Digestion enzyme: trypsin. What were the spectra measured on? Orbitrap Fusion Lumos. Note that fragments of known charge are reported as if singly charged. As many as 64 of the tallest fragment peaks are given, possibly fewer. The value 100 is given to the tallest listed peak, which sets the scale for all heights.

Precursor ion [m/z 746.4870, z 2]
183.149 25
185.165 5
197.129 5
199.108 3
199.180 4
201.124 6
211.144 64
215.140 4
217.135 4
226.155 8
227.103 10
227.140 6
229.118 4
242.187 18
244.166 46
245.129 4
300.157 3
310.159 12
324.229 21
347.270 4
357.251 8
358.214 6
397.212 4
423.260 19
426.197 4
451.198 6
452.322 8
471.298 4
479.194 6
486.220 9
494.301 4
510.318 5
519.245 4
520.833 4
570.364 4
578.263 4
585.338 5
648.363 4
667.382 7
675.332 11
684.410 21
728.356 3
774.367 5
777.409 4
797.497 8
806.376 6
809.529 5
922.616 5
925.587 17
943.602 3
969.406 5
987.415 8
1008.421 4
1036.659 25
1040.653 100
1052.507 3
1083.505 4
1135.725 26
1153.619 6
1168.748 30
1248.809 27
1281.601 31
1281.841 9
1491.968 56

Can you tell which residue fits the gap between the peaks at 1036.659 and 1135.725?
The step is 99.066; valine (V) has residue mass 99.068 and matches it.

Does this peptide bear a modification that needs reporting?
The answer is no.

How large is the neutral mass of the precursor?
Result 1490.959 Da; calc: (m/z − 1.00728) × 2.

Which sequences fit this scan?
PLIKPFLINVLPK
Posterior probability: 0.99

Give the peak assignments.
m/z 1040.653: y_9
m/z 211.144: b_2
m/z 1491.968: precursor
m/z 244.166: y_2
m/z 1168.748: y_10
m/z 1248.809: b_11
m/z 1135.725: b_10
m/z 1036.659: b_9
m/z 183.149: a_2
m/z 324.229: b_3
m/z 684.410: internal-PFLINV
m/z 242.187: internal-IK
m/z 1281.841: y_11
m/z 452.322: b_4
m/z 226.155: y_2-18
m/z 357.251: y_3
m/z 227.140: y_2-17
m/z 358.214: internal-PFL
m/z 809.529: b_7
m/z 510.318: b_9-17^2
m/z 922.616: b_8
m/z 585.338: internal-PFLIN
m/z 245.129: internal-PF
m/z 471.298: internal-PFLI
m/z 217.135: internal-PF-28
m/z 520.833: y_9^2
m/z 570.364: y_5
m/z 943.602: y_8

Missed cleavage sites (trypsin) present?
Zero.

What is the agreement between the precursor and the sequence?
Calculation gives m/z 746.4867, hence an error of +0.4 ppm.